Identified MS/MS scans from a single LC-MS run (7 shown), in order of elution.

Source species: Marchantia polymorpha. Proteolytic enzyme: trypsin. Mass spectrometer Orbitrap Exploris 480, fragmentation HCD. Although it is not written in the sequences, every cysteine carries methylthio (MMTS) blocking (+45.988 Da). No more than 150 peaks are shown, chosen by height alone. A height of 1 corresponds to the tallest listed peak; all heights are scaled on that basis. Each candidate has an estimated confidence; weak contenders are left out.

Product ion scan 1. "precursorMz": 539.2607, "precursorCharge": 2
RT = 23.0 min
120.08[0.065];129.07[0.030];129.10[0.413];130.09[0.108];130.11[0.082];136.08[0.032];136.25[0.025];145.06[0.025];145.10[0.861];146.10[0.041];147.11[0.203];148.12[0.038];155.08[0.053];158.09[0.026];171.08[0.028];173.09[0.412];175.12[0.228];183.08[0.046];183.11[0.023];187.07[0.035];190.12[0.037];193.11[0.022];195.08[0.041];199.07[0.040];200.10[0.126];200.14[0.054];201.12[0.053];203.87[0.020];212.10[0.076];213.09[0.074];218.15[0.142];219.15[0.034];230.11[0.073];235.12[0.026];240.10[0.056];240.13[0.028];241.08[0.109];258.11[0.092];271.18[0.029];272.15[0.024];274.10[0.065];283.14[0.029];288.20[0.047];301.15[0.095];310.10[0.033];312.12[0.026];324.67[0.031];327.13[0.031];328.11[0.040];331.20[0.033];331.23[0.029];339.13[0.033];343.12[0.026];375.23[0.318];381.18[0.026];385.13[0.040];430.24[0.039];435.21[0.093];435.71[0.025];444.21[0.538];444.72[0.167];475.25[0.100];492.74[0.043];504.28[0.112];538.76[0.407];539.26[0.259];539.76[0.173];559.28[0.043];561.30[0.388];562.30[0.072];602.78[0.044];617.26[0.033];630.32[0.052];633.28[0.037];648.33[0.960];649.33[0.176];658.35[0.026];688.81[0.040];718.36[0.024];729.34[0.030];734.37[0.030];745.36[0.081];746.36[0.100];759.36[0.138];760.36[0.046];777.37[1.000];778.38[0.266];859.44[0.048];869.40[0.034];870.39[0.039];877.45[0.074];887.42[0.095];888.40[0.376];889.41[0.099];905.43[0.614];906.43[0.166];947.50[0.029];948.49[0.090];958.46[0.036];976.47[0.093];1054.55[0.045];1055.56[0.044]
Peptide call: TAQESGESLR
Probability: 99%
Peak labels: 145.06 internal-SG; 145.10 a_2; 146.10 a_2 iso1; 155.08 b_2-H2O; 158.09 y_1-NH3; 173.09 b_2; 175.12 y_1; 183.11 internal-SL-H2O; 187.07 internal-GE; 200.10 internal-AQ; 201.12 internal-SL; 230.11 internal-QE-CO; 240.10 internal-QE-H2O; 258.11 internal-QE; 271.18 y_2-NH3; 272.15 y_5-H2O 2+; 274.10 internal-ESG; 283.14 b_3-H2O; 288.20 y_2; 301.15 b_3; 324.67 y_6 2+; 375.23 y_3; 444.21 y_8-H2O 2+; 444.72 y_8-H2O 2+ iso1; 504.28 y_4; 561.30 y_5; 562.30 y_5 iso1; 630.32 y_6-H2O; 648.33 y_6; 649.33 y_6 iso1; 759.36 y_7-H2O; 760.36 y_7-H2O iso1; 777.37 y_7; 778.38 y_7 iso1; 887.42 y_8-H2O; 888.40 y_8-NH3; 889.41 y_8-NH3 iso1; 905.43 y_8; 906.43 y_8 iso1; 958.46 y_9-H2O; 976.47 y_9

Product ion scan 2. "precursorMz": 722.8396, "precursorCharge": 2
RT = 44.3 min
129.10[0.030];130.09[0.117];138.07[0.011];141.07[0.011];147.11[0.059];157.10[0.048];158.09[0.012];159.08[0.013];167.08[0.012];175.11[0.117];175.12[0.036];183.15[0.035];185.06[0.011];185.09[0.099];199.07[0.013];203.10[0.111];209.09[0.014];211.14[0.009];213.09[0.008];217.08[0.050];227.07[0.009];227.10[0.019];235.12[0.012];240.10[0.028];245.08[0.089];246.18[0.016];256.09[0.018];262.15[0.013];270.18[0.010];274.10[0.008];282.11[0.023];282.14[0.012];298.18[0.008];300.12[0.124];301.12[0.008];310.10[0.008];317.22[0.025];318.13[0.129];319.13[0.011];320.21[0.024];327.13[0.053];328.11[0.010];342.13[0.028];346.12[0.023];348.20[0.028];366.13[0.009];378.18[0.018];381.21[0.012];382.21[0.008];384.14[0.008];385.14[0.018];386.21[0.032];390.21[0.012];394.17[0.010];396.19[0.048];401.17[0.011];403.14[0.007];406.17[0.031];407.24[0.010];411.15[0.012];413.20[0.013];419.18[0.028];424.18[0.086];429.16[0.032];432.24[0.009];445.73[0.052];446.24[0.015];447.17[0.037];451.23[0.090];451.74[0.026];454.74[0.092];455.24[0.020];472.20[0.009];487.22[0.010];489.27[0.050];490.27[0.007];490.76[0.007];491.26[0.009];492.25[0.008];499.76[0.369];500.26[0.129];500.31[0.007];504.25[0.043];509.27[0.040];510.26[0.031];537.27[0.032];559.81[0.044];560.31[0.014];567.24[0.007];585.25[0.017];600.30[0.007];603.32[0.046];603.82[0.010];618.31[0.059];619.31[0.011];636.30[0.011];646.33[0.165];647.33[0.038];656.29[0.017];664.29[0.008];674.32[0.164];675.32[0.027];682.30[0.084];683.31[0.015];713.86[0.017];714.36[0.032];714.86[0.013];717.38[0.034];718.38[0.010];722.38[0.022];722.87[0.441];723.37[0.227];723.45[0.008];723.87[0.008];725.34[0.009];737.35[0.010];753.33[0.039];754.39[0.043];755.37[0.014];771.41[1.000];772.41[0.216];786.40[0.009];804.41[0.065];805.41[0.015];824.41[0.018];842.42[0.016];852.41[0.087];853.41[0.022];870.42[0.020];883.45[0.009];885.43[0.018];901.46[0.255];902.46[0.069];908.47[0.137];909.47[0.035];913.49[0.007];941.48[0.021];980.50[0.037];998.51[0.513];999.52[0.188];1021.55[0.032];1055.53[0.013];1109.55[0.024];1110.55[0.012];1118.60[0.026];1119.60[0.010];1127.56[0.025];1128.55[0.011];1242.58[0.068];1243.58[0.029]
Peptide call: TTDEPPSVEGDAVK
Probability: 99%
Peak labels: 129.10 y_1-H2O; 130.09 y_1-NH3; 147.11 y_1; 175.11 a_2; 185.09 b_2-H2O; 199.07 internal-TD-H2O; 203.10 b_2; 209.09 internal-EP-H2O; 217.08 internal-TD; 227.07 internal-DE-H2O; 227.10 internal-EP; 245.08 internal-DE; 246.18 y_2; 282.14 internal-PPS; 300.12 b_3-H2O; 301.12 b_3-H2O iso1; 317.22 y_3; 318.13 b_3; 319.13 b_3 iso1; 328.11 internal-TDE-H2O; 342.13 internal-DEP; 346.12 internal-TDE; 381.21 internal-PPSV; 401.17 internal-VEGD; 413.20 internal-PSVE; 419.18 a_4; 429.16 b_4-H2O; 432.24 y_4; 447.17 b_4; 451.23 y_9 2+; 451.74 y_9 2+ iso1; 489.27 y_5; 490.27 y_5 iso1; 490.76 y_10-H2O 2+; 491.26 y_10-H2O 2+ iso1; 499.76 y_10 2+; 500.26 y_10 2+ iso1; 510.26 internal-PPSVE; 585.25 internal-PSVEGD; 600.30 y_6-H2O; 618.31 y_6; 619.31 y_6 iso1; 717.38 y_7; 718.38 y_7 iso1; 786.40 y_8-H2O; 804.41 y_8; 805.41 y_8 iso1; 883.45 y_9-H2O; 901.46 y_9; 902.46 y_9 iso1; 980.50 y_10-H2O; 998.51 y_10; 999.52 y_10 iso1; 1109.55 y_11-H2O; 1110.55 y_11-H2O iso1; 1127.56 y_11; 1128.55 y_11 iso1; 1242.58 y_12; 1243.58 y_12 iso1

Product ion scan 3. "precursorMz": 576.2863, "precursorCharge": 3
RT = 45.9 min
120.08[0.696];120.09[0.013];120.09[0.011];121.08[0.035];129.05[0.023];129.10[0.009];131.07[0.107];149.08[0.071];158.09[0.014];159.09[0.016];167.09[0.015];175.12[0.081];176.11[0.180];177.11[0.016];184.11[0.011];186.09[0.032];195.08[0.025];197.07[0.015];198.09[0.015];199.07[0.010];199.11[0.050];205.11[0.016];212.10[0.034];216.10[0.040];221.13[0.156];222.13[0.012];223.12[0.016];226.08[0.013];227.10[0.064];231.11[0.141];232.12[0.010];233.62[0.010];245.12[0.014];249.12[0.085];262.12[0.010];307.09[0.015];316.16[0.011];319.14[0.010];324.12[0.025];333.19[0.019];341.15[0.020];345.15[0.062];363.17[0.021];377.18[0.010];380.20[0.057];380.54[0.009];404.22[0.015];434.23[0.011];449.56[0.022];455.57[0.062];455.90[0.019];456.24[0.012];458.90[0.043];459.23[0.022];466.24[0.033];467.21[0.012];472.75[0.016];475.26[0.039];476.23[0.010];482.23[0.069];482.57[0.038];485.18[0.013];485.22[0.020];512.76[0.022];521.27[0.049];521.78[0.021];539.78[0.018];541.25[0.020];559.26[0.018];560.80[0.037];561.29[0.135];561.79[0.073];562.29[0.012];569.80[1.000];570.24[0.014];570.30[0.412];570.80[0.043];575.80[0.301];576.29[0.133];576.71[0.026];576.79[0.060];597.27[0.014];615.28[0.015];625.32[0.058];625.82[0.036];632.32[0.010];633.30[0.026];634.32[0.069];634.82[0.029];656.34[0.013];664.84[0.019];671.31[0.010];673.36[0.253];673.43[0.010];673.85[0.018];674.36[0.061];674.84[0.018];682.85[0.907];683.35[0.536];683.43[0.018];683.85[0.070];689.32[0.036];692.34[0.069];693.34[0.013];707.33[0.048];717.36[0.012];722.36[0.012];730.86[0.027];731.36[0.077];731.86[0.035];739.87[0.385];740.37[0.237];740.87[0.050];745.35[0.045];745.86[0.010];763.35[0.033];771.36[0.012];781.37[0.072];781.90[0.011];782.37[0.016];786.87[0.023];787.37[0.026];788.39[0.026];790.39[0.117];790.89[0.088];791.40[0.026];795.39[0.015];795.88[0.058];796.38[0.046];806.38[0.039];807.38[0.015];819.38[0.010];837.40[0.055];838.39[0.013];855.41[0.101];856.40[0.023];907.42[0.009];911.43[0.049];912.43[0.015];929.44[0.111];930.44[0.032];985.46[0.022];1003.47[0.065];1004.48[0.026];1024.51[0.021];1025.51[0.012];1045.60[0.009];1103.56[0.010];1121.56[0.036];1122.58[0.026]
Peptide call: FTNPEPPRDPTAAASR
Probability: 99%
Peak labels: 120.08 imm F; 121.08 imm F iso1; 158.09 y_1-NH3; 175.12 y_1; 184.11 internal-NP-CO; 198.09 internal-TN-H2O; 199.11 internal-PT; 212.10 internal-NP; 216.10 internal-TN; 221.13 a_2; 222.13 a_2 iso1; 227.10 internal-PE; 231.11 b_2-H2O; 232.12 b_2-H2O iso1; 245.12 y_2-NH3; 249.12 b_2; 316.16 y_3-NH3; 333.19 y_3; 341.15 internal-NPE; 345.15 b_3-H2O; 363.17 b_3; 404.22 y_4; 455.57 y_13 3+; 455.90 y_13 3+ iso1; 456.24 y_13 3+ iso2; 466.24 internal-PPRD; 472.75 y_9 2+; 475.26 y_5; 512.76 y_10-NH3 2+; 521.27 y_10 2+; 521.78 y_10 2+ iso1; 560.80 y_11-H2O 2+; 561.29 y_11-NH3 2+; 561.79 y_11-NH3 2+ iso1; 562.29 y_11-NH3 2+ iso2; 569.80 y_11 2+; 570.30 y_11 2+ iso1; 570.80 y_11 2+ iso2; 576.29 p 3+; 625.32 y_12-H2O 2+; 625.82 y_12-H2O 2+ iso1; 634.32 y_12 2+; 634.82 y_12 2+ iso1; 656.34 y_7-NH3; 673.36 y_7; 673.85 y_13-H2O 2+; 674.36 y_7 iso1; 682.85 y_13 2+; 683.35 y_13 2+ iso1; 683.85 y_13 2+ iso2; 689.32 b_13-NH3 2+; 692.34 internal-PEPPRD; 693.34 internal-PEPPRD iso1; 730.86 y_14-H2O 2+; 731.36 y_14-NH3 2+; 731.86 y_14-NH3 2+ iso1; 739.87 y_14 2+; 740.37 y_14 2+ iso1; 740.87 y_14 2+ iso2; 771.36 y_8-NH3; 788.39 y_8; 790.39 y_15 2+; 790.89 y_15 2+ iso1; 791.40 y_15 2+ iso2; 1024.51 y_10-NH3; 1025.51 y_10-NH3 iso1; 1121.56 y_11-NH3; 1122.58 y_11-NH3 iso1

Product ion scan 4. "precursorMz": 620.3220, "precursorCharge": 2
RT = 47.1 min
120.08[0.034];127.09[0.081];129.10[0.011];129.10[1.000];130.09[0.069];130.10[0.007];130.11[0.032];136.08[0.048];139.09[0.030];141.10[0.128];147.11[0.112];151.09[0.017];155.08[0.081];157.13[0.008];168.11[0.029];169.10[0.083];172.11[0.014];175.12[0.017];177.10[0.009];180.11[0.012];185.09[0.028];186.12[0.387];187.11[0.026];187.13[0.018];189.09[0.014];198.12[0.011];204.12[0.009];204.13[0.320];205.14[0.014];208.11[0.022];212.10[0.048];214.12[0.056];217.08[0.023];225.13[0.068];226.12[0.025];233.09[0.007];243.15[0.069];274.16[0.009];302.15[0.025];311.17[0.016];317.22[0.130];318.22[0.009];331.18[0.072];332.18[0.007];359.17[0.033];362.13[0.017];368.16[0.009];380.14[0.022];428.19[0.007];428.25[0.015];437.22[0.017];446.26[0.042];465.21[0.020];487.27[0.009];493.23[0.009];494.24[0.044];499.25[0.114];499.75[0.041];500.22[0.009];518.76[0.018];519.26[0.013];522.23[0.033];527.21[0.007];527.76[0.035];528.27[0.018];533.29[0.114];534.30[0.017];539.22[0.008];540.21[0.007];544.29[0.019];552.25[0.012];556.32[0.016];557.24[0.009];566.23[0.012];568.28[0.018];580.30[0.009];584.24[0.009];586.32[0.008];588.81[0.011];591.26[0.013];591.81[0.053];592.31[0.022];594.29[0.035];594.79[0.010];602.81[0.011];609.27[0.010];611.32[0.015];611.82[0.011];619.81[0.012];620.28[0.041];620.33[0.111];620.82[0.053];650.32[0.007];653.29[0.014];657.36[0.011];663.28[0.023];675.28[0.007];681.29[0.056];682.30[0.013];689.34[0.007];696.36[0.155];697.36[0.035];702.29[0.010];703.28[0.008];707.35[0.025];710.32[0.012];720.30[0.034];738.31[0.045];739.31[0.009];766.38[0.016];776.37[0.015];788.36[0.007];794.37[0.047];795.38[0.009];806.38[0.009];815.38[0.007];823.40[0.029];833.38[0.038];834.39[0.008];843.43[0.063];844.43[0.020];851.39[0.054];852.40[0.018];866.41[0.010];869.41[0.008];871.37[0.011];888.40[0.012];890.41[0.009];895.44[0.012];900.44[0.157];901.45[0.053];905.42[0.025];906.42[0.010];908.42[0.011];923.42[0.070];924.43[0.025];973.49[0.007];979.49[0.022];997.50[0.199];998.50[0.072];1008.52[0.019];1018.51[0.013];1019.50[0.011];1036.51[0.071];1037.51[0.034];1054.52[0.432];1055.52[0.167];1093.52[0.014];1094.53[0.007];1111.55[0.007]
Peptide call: GKGPGFYSEIGK
Probability: 99%
Peak labels: 120.08 imm F; 127.09 internal-GP-CO; 129.10 y_1-H2O; 130.09 y_1-NH3; 130.11 y_1-H2O iso1; 136.08 imm Y; 147.11 y_1; 155.08 internal-GP; 168.11 b_2-H2O; 169.10 b_2-NH3; 186.12 b_2; 187.11 y_2-NH3; 187.13 b_2 iso1; 189.09 internal-SE-CO; 204.13 y_2; 205.14 y_2 iso1; 212.10 internal-GPG; 217.08 internal-SE; 225.13 b_3-H2O; 226.12 b_3-NH3; 243.15 b_3; 302.15 internal-PGF; 317.22 y_3; 318.22 y_3 iso1; 359.17 internal-GPGF; 362.13 internal-YSE-H2O; 368.16 internal-GFY; 380.14 internal-YSE; 428.25 y_4-H2O; 446.26 y_4; 465.21 internal-PGFY; 493.23 internal-YSEI; 499.25 y_9 2+; 499.75 y_9 2+ iso1; 518.76 b_10 2+; 519.26 b_10 2+ iso1; 527.21 internal-FYSE; 527.76 y_10 2+; 528.27 y_10 2+ iso1; 533.29 y_5; 534.30 y_5 iso1; 544.29 b_6; 552.25 internal-PGFYS; 591.81 y_11 2+; 592.31 y_11 2+ iso1; 611.32 p-H2O 2+; 611.82 p-H2O 2+ iso1; 681.29 internal-PGFYSE; 682.30 internal-PGFYSE iso1; 689.34 b_7-H2O; 696.36 y_6; 697.36 y_6 iso1; 707.35 b_7; 776.37 b_8-H2O; 843.43 y_7; 844.43 y_7 iso1; 895.44 a_9; 900.44 y_8; 901.45 y_8 iso1; 905.42 b_9-H2O; 906.42 b_9-H2O iso1; 923.42 b_9; 924.43 b_9 iso1; 979.49 y_9-H2O; 997.50 y_9; 998.50 y_9 iso1; 1008.52 a_10; 1018.51 b_10-H2O; 1019.50 b_10-H2O iso1; 1036.51 b_10; 1037.51 b_10 iso1; 1054.52 y_10; 1055.52 y_10 iso1; 1093.52 b_11; 1094.53 b_11 iso1

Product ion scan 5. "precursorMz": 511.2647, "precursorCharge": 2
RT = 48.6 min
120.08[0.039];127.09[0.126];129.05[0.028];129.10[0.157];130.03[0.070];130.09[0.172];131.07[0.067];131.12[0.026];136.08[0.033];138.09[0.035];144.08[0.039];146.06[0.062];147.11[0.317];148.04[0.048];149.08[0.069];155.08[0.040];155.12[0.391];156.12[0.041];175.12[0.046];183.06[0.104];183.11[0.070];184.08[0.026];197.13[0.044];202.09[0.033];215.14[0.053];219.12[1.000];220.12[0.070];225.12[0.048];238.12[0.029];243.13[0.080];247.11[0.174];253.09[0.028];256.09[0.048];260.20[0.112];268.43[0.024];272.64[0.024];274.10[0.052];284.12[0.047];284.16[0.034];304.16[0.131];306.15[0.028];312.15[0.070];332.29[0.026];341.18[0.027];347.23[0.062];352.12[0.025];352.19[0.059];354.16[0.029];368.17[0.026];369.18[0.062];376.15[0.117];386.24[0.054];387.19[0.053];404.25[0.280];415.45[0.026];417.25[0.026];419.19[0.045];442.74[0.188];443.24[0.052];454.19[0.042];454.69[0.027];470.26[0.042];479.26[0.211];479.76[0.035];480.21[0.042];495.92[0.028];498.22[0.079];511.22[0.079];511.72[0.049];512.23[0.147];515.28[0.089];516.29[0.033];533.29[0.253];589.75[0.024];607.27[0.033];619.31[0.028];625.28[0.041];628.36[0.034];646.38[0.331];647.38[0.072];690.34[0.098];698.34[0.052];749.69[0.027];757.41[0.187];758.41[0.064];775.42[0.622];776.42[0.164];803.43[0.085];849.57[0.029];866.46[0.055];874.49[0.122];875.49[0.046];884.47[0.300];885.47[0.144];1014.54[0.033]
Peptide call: M[Oxidation]VELEGSIK
Probability: 99%
Peak labels: 129.10 y_1-H2O; 130.09 y_1-NH3; 147.11 y_1; 183.11 b_2-CH4SO; 215.14 internal-EL-CO; 219.12 a_2; 220.12 a_2 iso1; 225.12 internal-EL-H2O; 243.13 internal-EL; 247.11 b_2; 256.09 internal-EGS-H2O; 260.20 y_2; 274.10 internal-EGS; 312.15 b_3-CH4SO; 347.23 y_3; 376.15 b_3; 386.24 y_4-H2O; 387.19 internal-LEGS; 404.25 y_4; 479.26 p-CH4SO 2+; 479.76 p-CH4SO 2+ iso1; 515.28 y_5-H2O; 516.29 y_5-H2O iso1; 533.29 y_5; 628.36 y_6-H2O; 646.38 y_6; 647.38 y_6 iso1; 698.34 b_7-CH4SO; 757.41 y_7-H2O; 758.41 y_7-H2O iso1; 775.42 y_7; 776.42 y_7 iso1; 874.49 y_8; 875.49 y_8 iso1

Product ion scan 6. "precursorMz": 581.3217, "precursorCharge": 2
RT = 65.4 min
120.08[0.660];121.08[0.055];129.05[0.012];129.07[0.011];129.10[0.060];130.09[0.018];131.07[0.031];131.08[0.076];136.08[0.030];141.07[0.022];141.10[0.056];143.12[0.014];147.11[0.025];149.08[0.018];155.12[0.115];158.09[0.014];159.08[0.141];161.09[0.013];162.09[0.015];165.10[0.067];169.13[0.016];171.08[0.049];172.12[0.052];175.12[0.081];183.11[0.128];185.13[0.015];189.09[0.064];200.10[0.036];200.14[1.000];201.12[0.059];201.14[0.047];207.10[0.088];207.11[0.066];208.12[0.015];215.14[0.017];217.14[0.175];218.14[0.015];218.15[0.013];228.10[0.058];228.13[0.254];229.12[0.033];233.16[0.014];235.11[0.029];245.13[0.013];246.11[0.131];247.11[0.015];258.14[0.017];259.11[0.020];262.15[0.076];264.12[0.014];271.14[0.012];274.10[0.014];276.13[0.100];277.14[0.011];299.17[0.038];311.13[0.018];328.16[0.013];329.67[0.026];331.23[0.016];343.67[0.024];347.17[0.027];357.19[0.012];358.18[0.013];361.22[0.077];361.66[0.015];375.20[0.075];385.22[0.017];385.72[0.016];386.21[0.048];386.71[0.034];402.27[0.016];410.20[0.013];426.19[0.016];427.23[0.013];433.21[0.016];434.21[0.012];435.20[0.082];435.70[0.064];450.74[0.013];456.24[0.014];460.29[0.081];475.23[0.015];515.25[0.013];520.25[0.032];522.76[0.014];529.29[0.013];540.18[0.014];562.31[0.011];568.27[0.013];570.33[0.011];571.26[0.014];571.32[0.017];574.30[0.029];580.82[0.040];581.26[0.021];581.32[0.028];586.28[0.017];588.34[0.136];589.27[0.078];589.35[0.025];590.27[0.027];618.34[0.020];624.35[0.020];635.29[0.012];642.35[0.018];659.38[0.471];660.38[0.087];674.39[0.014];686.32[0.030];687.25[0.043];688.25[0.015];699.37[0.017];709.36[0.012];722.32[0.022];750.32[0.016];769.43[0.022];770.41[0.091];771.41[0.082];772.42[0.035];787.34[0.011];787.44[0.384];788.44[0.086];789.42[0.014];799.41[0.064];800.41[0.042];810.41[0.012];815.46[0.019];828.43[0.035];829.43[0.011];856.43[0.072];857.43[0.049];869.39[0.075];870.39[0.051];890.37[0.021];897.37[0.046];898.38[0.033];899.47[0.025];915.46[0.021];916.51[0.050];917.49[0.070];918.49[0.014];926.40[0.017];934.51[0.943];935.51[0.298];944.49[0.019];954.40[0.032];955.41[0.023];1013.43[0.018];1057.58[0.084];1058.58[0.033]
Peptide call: NIFQAQVVSR
Probability: 99%
Peak labels: 120.08 imm F; 121.08 imm F iso1; 158.09 y_1-NH3; 175.12 y_1; 200.10 internal-QA; 200.14 a_2; 201.14 a_2 iso1; 228.13 b_2; 262.15 y_2; 276.13 internal-FQ; 277.14 internal-FQ iso1; 299.17 internal-AQV; 328.16 internal-QAQ; 347.17 internal-FQA; 357.19 b_3-H2O; 358.18 b_3-NH3; 361.22 y_3; 375.20 b_3; 385.22 y_7-H2O 2+; 385.72 y_7-H2O 2+ iso1; 427.23 internal-QAQV; 460.29 y_4; 475.23 internal-FQAQ; 570.33 y_5-H2O; 571.32 y_5-NH3; 574.30 b_5; 581.32 p 2+; 588.34 y_5; 589.35 y_5 iso1; 642.35 y_6-NH3; 659.38 y_6; 660.38 y_6 iso1; 769.43 y_7-H2O; 770.41 y_7-NH3; 771.41 y_7-NH3 iso1; 772.42 y_7-NH3 iso2; 787.44 y_7; 788.44 y_7 iso1; 917.49 y_8-NH3; 918.49 y_8-NH3 iso1; 934.51 y_8; 935.51 y_8 iso1

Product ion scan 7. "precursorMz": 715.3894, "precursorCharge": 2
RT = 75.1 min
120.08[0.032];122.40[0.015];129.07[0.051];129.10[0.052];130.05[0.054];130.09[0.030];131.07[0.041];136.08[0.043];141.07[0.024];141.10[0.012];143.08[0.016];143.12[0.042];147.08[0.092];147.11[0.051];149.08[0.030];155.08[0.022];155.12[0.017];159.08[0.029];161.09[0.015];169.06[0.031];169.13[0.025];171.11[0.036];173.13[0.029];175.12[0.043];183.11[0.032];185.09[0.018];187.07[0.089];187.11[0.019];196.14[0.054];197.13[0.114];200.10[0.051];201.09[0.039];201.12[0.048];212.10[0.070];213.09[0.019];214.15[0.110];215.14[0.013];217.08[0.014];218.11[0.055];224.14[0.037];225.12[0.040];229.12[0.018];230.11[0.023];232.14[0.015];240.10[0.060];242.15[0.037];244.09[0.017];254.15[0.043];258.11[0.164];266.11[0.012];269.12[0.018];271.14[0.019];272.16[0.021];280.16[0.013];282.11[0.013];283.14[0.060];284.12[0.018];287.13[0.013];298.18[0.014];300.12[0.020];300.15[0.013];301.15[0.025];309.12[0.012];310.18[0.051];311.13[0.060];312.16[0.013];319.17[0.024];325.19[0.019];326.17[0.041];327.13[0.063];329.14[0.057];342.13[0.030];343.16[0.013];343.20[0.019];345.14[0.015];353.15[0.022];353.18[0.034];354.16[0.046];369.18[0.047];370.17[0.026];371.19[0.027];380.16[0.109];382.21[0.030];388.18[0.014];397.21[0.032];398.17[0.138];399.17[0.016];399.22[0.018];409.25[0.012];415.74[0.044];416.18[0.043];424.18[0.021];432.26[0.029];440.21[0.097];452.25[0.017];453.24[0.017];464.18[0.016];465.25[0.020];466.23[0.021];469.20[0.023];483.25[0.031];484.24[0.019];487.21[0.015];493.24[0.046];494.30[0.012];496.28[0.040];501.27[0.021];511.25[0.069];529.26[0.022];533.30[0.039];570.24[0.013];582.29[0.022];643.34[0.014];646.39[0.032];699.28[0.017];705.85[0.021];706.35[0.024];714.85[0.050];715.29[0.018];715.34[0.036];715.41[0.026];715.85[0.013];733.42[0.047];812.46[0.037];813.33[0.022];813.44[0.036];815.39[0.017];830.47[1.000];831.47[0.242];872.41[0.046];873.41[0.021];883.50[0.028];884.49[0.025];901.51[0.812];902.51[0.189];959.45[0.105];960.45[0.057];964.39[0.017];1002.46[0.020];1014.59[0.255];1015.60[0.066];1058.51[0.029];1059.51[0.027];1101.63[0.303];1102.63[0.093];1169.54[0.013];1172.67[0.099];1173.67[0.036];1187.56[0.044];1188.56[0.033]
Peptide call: EGAASIAPSLTLSGR
Probability: 90%
Peak labels: 129.07 internal-GA; 143.08 internal-AA; 159.08 a_2; 169.06 b_2-H2O; 173.13 internal-SI-CO; 175.12 y_1; 183.11 internal-SI-H2O; 185.09 internal-PS; 187.07 b_2; 197.13 internal-LT-H2O; 200.10 internal-GAA; 201.12 internal-SI; 215.14 internal-LT; 230.11 a_3; 232.14 y_2; 240.10 b_3-H2O; 254.15 internal-ASI-H2O; 258.11 b_3; 272.16 internal-ASI; 280.16 internal-PSL-H2O; 287.13 internal-GAAS; 298.18 internal-PSL; 301.15 a_4; 311.13 b_4-H2O; 319.17 y_3; 329.14 b_4; 343.20 internal-AASI; 388.18 a_5; 398.17 b_5-H2O; 399.17 b_5-H2O iso1; 399.22 internal-PSLT; 415.74 y_8 2+; 416.18 b_5; 432.26 y_4; 501.27 a_6; 511.25 b_6-H2O; 529.26 b_6; 533.30 y_5; 582.29 b_7-H2O; 646.39 y_6; 733.42 y_7; 812.46 y_8-H2O; 813.44 y_8-NH3; 830.47 y_8; 831.47 y_8 iso1; 883.50 y_9-H2O; 884.49 y_9-NH3; 901.51 y_9; 902.51 y_9 iso1; 1014.59 y_10; 1015.60 y_10 iso1; 1101.63 y_11; 1102.63 y_11 iso1; 1172.67 y_12; 1173.67 y_12 iso1